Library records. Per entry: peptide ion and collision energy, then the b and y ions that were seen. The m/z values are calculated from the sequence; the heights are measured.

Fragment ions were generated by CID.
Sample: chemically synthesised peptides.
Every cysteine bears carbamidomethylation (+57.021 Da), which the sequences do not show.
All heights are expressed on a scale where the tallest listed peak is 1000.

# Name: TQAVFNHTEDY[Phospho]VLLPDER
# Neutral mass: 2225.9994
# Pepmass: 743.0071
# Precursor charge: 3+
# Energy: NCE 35
m/z  intensidade  atribuição
230.114  40  b2
301.151  30  b3
304.162  250  y2
315.166  20  y5^2+
371.708  20  y6^2+
399.698  20  b7^2+
400.219  40  b4
419.188  20  y3
421.243  20  y7^2+
450.222  20  b8^2+
514.743  20  b9^2+
516.241  1000  y4
542.757  20  y8^2+
547.287  20  b5
572.257  60  b10^2+
600.271  40  y9^2+
629.325  670  y5
661.330  50  b6
664.792  40  y10^2+
693.772  850  b11^2+
715.316  170  y11^2+
783.845  30  y12^2+
798.389  30  b7
799.848  570  b13^2+
840.867  20  y13^2+
841.478  70  y7
856.390  790  b14^2+
899.437  20  b8
904.916  40  b15^2+
914.401  140  y14^2+
962.430  10  b16^2+
963.935  80  y15^2+
999.454  360  y16^2+
1026.951  10  b17^2+
1028.480  30  b9
1084.507  20  y8
1143.506  20  b10
1199.534  10  y9
1485.605  20  b12
END

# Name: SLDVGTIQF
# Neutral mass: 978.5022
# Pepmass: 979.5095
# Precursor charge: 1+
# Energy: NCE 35
m/z  intensidade  atribuição
294.145  37  y2
316.150  25  b3
407.229  37  y3
415.219  37  b4
472.240  49  b5
508.277  37  y4
565.298  136  y5
573.288  210  b6
664.366  222  y6
686.372  1000  b7
779.393  185  y7
814.430  901  b8
END

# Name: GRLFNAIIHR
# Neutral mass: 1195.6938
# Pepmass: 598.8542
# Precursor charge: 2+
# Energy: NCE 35
m/z  intensidade  atribuição
175.119  30  y1
312.178  120  y2
330.185  30  b6^2+
386.727  140  b7^2+
425.262  570  y3
443.269  240  b8^2+
511.798  10  b9^2+
538.346  210  y4
570.343  50  y9^2+
659.362  1000  b6
772.446  500  b7
885.531  70  b8
1022.589  30  b9
END

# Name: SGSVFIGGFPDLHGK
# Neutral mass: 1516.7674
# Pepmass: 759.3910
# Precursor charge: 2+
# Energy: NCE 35
m/z  intensidade  atribuição
331.161  10  b4
341.193  30  y3
454.277  70  y4
464.238  20  y9^2+
478.230  60  b5
569.304  10  y5
591.314  100  b6
594.314  100  y11^2+
643.848  50  y12^2+
648.335  60  b7
666.357  310  y6
686.338  40  b14^2+
687.364  50  y13^2+
705.357  20  b8
715.875  30  y14^2+
813.425  90  y7
852.425  80  b9
870.447  220  y8
927.468  1000  y9
1040.552  340  y10
1064.505  30  b11
1177.589  30  b12
1187.621  160  y11
1286.689  20  y12
1314.648  80  b13
1371.669  10  b14
END

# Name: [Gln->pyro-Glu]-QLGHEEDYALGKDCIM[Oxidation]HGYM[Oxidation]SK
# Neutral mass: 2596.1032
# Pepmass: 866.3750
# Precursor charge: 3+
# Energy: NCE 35
m/z  intensidade  atribuição
272.625  20  y4^2+
301.136  10  y5^2+
339.148  10  b6^2+
369.666  30  y6^2+
381.180  70  y3
396.662  40  b7^2+
419.204  320  b4
443.183  20  y7^2+
478.193  30  b8^2+
499.725  20  y8^2+
513.712  30  b9^2+
544.244  80  y4
548.246  410  b5
570.254  40  b10^2+
579.741  170  y9^2+
598.765  40  b11^2+
601.265  280  y5
637.254  150  y10^2+
662.812  50  b12^2+
677.289  300  b6
701.302  90  y11^2+
720.326  460  b13^2+
729.812  350  y12^2+
738.324  350  y6
786.354  240  y13^2+
792.316  1000  b7
800.341  140  b14^2+
821.873  360  y14^2+
856.883  460  b15^2+
885.359  200  y7
903.405  610  y15^2+
930.401  70  b16^2+
955.379  380  b8
960.918  320  y16^2+
998.443  220  y8
1025.439  550  y17^2+
1026.416  870  b9
1027.441  380  b18^2+
1089.961  560  y18^2+
1108.972  140  b19^2+
1139.500  470  b10
1158.474  170  y9
1182.490  190  b20^2+
1187.001  50  y20^2+
1196.522  200  b11
1226.006  60  b21^2+
1243.543  20  y21^2+
1273.501  160  y10
1324.617  70  b12
1401.596  30  y11
1439.644  80  b13
1458.617  40  y12
1571.702  10  y13
1712.758  10  b15
END

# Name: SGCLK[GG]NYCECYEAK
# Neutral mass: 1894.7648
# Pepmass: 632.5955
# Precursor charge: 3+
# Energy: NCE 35
m/z  intensidade  atribuição
218.150  130  y2
305.091  200  b3
335.647  50  y5^2+
347.193  40  y3
387.682  60  b6^2+
400.168  80  y6^2+
418.175  90  b4
469.213  290  b7^2+
480.184  210  y7^2+
510.256  160  y4
549.229  170  b8^2+
561.715  570  y8^2+
613.750  210  b9^2+
618.737  760  y9^2+
660.313  330  b5
670.286  240  y5
693.765  40  b10^2+
739.806  1000  y10^2+
774.356  210  b6
775.297  100  b11^2+
796.348  570  y11^2+
799.329  510  y6
839.818  120  b12^2+
875.337  140  b13^2+
876.363  610  y12^2+
904.874  80  y13^2+
937.420  70  b7
959.360  340  y7
1097.450  20  b8
1122.423  20  y8
1226.493  10  b9
1236.466  20  y9
END

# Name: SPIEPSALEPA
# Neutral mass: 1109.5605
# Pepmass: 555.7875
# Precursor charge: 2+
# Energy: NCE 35
m/z  intensidade  atribuição
185.092  20  b2
187.108  380  y2
298.176  40  b3
316.150  30  y3
427.219  40  b4
500.271  20  y5
524.271  50  b5
682.341  20  b7
684.356  60  y7
795.425  90  b8
924.467  1000  b9
926.483  50  y9
END

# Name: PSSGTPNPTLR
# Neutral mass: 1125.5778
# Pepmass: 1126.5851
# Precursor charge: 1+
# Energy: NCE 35
m/z  intensidade  atribuição
329.146  20  b4
430.193  170  b5
486.303  630  y4
527.246  140  b6
600.346  40  y5
641.289  400  b7
697.399  1000  y6
738.342  70  b8
798.447  230  y7
839.389  170  b9
855.468  700  y8
942.500  590  y9
952.473  770  b10
1029.532  280  y10
END

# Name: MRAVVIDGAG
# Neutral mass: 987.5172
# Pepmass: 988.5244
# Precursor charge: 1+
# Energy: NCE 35
m/z  intensidade  atribuição
557.323  20  b5
670.407  20  b6
785.434  1000  b7
842.455  20  b8
913.492  20  b9
END

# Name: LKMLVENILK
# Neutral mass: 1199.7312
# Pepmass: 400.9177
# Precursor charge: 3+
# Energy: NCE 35
m/z  intensidade  atribuição
130.602  81  y2^2+
147.113  108  y1
187.117  41  b3^2+
242.186  149  b2
243.659  54  b4^2+
244.166  68  y4^2+
260.197  270  y2
293.193  378  b5^2+
308.687  81  y5^2+
357.715  514  b6^2+
373.227  595  b3
414.763  54  y7^2+
471.278  135  b8^2+
480.283  176  y8^2+
486.311  338  b4
487.324  784  y4
527.820  68  b9^2+
544.331  567  y9^2+
585.379  324  b5
616.366  1000  y5
714.422  41  b6
715.435  122  y6
828.465  41  b7
941.549  14  b8
END

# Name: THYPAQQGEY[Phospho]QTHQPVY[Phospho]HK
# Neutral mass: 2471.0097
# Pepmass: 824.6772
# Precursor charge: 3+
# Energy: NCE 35
m/z  intensidade  atribuição
239.114  80  b2
284.172  10  y2
402.177  390  b3
426.194  30  y6^2+
442.206  10  b8^2+
506.728  20  b9^2+
527.201  80  y3
545.247  70  y8^2+
570.267  20  b5
609.277  30  y9^2+
626.270  20  y4
698.326  30  b6
723.323  180  y5
730.792  60  y10^2+
795.313  50  y11^2+
811.325  20  b13^2+
851.381  20  y6
875.354  170  b14^2+
883.406  10  b8
923.881  40  b15^2+
951.882  20  y14^2+
973.415  70  b16^2+
987.401  450  y15^2+
988.440  240  y7
1012.448  40  b9
1035.927  1000  y16^2+
1089.488  10  y8
1094.930  110  b17^2+
1117.459  710  y17^2+
1163.459  60  b18^2+
1217.546  10  y9
1383.536  20  b11
1484.584  20  b12
1749.702  10  b14
END

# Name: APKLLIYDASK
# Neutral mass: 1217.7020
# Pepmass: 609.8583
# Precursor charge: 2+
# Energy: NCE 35
m/z  intensidade  atribuição
234.145  30  y2
262.184  10  b5^2+
297.192  80  b3
305.182  130  y3
410.276  230  b4
420.209  60  y4
461.766  10  y8^2+
523.360  190  b5
525.813  1000  y9^2+
536.805  20  b10^2+
574.340  410  y10^2+
583.272  240  y5
636.444  150  b6
696.356  360  y6
799.508  60  b7
809.440  680  y7
914.535  140  b8
922.524  500  y8
985.572  40  b9
1050.619  120  y9
1072.604  60  b10
END